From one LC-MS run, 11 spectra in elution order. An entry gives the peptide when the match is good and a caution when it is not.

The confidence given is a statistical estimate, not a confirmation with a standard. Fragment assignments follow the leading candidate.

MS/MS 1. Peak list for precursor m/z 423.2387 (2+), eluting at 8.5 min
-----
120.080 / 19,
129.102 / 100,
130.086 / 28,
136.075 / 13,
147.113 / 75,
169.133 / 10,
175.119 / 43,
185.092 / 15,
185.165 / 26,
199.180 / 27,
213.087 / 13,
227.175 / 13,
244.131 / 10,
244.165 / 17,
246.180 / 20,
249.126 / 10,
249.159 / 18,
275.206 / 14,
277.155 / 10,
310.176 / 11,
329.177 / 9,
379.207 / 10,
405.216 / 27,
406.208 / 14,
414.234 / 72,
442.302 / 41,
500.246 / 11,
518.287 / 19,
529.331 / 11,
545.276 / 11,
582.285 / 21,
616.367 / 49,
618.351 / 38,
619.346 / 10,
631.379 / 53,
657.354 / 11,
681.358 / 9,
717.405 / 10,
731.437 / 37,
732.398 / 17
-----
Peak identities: 129.102 [y1-18]; 130.086 [y1-17]; 147.113 [y1]; 213.087 [b2-17]; 246.180 [y2]; 414.234 [precursor-18^2+]; 442.302 [y4]; 529.331 [y5]; 582.285 [b6-18]; 616.367 [y6]; 681.358 [b7-18]; 717.405 [y7]
Call: QTSSPVVK
Posterior probability: 90%

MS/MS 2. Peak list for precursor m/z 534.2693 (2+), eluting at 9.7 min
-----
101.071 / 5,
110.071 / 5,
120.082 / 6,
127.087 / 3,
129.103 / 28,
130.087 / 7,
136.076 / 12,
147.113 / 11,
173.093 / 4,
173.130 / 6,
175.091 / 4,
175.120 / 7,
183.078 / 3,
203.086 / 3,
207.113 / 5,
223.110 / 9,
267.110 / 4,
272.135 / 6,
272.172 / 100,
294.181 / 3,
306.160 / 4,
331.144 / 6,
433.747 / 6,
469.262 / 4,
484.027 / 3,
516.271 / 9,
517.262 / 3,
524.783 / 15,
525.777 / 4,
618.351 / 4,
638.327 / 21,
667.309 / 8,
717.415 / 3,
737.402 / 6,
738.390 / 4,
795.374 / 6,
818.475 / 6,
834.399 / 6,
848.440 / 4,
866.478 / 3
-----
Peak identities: 101.071 [imm(Q)]; 110.071 [imm(H)]; 129.103 [y1-18]; 130.087 [y1-17]; 147.113 [y1]; 175.091 [a2]; 203.086 [b2]; 331.144 [b3]; 638.327 [y6]; 737.402 [y7]; 848.440 [y8-17]
Call: AMQVPAGEHK
Posterior probability: 75%

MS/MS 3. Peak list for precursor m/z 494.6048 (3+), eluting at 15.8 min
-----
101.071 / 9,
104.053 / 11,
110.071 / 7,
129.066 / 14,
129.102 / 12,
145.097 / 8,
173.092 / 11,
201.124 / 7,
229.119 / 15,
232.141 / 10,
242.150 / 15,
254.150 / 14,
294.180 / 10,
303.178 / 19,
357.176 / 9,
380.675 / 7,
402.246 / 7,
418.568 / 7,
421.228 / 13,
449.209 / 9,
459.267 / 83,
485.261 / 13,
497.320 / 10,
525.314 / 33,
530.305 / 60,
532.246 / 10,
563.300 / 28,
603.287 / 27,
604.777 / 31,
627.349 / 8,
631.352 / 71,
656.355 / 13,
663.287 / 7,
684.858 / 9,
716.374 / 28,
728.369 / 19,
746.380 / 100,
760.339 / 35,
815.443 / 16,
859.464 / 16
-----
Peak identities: 110.071 [imm(H)]; 201.124 [a2]; 229.119 [b2]; 418.568 [y10^3+]; 563.300 [y9^2+]; 627.349 [y10^2+]; 684.858 [y11^2+]
Call: LDKHAISWAERR
Posterior probability: 65%
Probably mixed in: GALDTAGVAGR/2 at m/z 494.27, with 129.066 [b2]; 232.141 [y2]; 242.150 [b3]; 303.178 [y3]; 357.176 [b4]; 402.246 [y4]; 459.267 [y5]; 530.305 [y6]; 631.352 [y7]; 746.380 [y8]; 859.464 [y9]

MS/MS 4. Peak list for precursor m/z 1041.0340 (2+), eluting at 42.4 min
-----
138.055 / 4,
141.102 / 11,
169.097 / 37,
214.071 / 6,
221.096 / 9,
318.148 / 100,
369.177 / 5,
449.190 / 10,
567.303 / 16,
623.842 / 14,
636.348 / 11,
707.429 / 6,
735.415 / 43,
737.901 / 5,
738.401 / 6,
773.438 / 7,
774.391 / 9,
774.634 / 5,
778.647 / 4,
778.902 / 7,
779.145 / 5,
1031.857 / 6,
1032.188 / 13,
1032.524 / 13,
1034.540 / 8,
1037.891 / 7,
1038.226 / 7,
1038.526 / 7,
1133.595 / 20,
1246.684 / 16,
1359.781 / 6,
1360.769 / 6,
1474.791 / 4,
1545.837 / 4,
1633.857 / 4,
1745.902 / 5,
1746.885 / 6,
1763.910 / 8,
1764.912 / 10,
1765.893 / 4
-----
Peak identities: no assignments
Call: unidentified

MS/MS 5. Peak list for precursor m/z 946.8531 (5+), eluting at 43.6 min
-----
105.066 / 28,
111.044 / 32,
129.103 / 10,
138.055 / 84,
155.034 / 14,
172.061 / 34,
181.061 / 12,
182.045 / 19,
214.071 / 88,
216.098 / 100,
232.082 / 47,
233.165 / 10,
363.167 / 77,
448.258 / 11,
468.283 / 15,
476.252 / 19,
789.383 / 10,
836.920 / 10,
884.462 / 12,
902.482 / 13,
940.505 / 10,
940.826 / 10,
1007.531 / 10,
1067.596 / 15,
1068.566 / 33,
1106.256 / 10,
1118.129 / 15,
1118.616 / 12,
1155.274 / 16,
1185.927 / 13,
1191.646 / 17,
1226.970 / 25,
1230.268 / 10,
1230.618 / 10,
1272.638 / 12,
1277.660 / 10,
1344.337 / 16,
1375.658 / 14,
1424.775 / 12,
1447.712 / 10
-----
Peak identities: no assignments
Call: none found

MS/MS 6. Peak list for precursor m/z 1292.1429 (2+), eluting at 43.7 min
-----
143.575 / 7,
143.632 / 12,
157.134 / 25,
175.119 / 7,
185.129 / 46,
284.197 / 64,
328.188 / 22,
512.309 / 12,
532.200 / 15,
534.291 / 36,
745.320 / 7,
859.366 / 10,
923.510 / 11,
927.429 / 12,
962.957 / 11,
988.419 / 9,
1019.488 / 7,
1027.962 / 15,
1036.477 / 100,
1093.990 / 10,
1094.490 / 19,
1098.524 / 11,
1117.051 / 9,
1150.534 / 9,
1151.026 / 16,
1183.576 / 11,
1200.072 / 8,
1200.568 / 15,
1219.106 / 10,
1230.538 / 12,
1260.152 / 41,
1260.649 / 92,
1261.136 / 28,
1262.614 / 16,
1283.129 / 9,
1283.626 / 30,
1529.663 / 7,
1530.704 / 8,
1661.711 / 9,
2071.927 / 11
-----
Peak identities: no assignments
Call: unidentified

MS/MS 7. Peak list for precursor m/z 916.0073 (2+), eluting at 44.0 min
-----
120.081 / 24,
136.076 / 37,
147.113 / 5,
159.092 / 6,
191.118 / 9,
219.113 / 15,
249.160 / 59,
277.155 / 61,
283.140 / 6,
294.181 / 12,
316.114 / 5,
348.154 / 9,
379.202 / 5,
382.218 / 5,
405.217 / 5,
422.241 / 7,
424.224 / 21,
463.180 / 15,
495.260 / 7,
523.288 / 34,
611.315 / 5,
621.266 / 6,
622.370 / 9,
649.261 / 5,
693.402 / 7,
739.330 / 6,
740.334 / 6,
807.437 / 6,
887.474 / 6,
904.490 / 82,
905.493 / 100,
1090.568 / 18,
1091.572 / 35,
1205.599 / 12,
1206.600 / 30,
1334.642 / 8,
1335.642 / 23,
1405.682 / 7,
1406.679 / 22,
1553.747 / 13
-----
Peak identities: no assignments
Call: not identified

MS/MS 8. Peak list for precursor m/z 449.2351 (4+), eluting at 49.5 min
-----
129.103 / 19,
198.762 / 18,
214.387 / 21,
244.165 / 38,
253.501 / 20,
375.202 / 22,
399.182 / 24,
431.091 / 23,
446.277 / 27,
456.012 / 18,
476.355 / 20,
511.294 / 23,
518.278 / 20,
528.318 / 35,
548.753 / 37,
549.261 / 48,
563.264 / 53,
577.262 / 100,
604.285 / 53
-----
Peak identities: no assignments
Call: unknown

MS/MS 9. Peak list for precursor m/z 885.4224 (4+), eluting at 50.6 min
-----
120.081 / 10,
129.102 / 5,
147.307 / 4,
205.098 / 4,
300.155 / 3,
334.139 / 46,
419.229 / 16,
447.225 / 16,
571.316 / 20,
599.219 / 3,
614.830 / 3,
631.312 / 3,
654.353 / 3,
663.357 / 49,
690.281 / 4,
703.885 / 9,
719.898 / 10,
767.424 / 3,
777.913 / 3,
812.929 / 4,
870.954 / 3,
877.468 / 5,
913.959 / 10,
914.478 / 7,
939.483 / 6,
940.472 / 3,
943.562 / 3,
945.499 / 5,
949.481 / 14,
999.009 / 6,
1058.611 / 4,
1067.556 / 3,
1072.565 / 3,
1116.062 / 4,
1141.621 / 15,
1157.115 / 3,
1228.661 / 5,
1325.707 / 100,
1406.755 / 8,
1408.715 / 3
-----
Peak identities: no assignments
Call: no peptide assigned

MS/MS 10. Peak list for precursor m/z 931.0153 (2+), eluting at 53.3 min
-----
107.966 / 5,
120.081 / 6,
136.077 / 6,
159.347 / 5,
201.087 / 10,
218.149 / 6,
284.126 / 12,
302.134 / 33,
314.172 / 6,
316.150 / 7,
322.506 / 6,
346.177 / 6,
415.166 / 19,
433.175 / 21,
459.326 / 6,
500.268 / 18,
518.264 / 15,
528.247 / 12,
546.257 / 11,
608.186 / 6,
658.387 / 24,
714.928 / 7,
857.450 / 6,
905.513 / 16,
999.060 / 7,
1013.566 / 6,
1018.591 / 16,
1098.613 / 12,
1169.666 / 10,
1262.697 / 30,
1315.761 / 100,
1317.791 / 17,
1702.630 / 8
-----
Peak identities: no assignments
Call: unknown

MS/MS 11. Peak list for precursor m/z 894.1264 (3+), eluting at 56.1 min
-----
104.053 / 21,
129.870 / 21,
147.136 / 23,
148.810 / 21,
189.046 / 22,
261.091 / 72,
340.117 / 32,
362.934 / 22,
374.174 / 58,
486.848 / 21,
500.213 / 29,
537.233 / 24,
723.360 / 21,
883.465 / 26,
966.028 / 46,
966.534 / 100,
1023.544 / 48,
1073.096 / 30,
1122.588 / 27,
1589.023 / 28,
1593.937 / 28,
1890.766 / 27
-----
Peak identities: no assignments
Call: unassigned

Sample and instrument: Species in the dataset: Cellulophaga lytica and Pseudosulfitobacter pseudonitzschiae. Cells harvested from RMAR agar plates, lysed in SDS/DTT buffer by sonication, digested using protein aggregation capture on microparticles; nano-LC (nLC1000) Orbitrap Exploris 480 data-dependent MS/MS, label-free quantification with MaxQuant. Experimental condition: material: cells from agar colonies; medium: RMAR agar (1.2% agar). Digested with trypsin. Instrument and fragmentation method: Orbitrap Exploris 480, HCD.